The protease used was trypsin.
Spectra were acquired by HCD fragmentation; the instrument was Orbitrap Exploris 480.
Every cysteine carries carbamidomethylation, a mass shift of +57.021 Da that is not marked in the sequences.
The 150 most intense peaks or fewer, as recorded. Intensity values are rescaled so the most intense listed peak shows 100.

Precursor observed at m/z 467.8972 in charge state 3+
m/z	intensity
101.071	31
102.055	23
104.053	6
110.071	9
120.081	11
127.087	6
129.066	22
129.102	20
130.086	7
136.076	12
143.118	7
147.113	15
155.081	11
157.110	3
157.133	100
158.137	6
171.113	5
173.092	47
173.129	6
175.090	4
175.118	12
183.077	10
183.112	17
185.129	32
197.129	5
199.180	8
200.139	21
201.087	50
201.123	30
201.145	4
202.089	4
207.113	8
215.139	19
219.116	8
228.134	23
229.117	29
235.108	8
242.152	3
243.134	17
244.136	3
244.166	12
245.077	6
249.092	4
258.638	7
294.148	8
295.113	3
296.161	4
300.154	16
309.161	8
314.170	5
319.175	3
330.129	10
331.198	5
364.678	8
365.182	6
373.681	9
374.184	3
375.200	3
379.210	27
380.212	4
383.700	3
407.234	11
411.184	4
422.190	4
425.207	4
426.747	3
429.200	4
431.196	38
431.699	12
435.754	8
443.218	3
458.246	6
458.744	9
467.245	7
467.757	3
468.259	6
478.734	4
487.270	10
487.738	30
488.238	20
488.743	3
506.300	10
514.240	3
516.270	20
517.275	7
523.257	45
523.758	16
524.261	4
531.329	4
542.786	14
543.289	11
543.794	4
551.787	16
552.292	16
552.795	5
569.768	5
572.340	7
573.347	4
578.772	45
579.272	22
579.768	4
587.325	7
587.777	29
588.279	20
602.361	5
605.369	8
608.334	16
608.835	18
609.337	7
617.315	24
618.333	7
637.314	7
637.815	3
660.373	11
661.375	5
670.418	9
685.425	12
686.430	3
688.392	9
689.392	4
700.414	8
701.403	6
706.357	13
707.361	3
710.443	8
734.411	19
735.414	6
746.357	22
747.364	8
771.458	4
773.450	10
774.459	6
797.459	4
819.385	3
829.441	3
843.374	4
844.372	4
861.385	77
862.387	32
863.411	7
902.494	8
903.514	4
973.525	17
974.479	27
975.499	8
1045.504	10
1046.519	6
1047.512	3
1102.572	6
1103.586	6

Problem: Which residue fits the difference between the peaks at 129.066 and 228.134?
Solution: The gap equals 99.068 and corresponds to valine (V), which has a residue mass of 99.068.

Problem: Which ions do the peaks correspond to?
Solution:
  175.118 y(1) +R
  379.210 y(3) +GF
  516.270 y(4) +H
  258.638 y(4)++
  617.315 y(5) +T
  309.161 y(5)++
  746.357 y(6) +E
  373.681 y(6)++
  861.385 y(7) +D
  431.196 y(7)++
  487.738 y(8)++ +I
  1045.504 y(9) +A
  523.257 y(9)++
  587.777 y(10)++ +E
  637.314 y(11)++ +V
  129.066 b(2) +GA
  228.134 b(3) +V
  157.110 y(1)-H2O
  300.154 y(5)-H2O++
  364.678 y(6)-H2O++
  843.374 y(7)-H2O
  422.190 y(7)-H2O++
  478.734 y(8)-H2O++
  578.772 y(10)-H2O++
  101.071 a(2)
  200.139 a(3)
  296.161 internal-EAI-H2O
  314.170 internal-EAI
  429.200 internal-EAID
  102.055 imm. E
  110.071 imm. H
  120.081 imm. F
  201.145 a(3) isotope
  365.182 y(6)-H2O++ isotope
  374.184 y(6)++ isotope
  380.212 y(3) isotope
  431.699 y(7)++ isotope
  488.238 y(8)++ isotope
  488.743 y(8)++ 2nd isotope
  517.275 y(4) isotope
  523.758 y(9)++ isotope
  524.261 y(9)++ 2nd isotope
  579.272 y(10)-H2O++ isotope
  579.768 y(10)-H2O++ 2nd isotope
  588.279 y(10)++ isotope
  637.815 y(11)++ isotope
  747.364 y(6) isotope
  862.387 y(7) isotope

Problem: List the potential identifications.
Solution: GAVEAIDETHGFR
Reliability: 99%
Probable co-eluting peptide: ALIEAELEQQKK/3 at m/z 467.26, with y(1) 147.113, b(2) 185.129, y(6) 773.450, y(7) 902.494, y(8) 973.525, y(9) 1102.572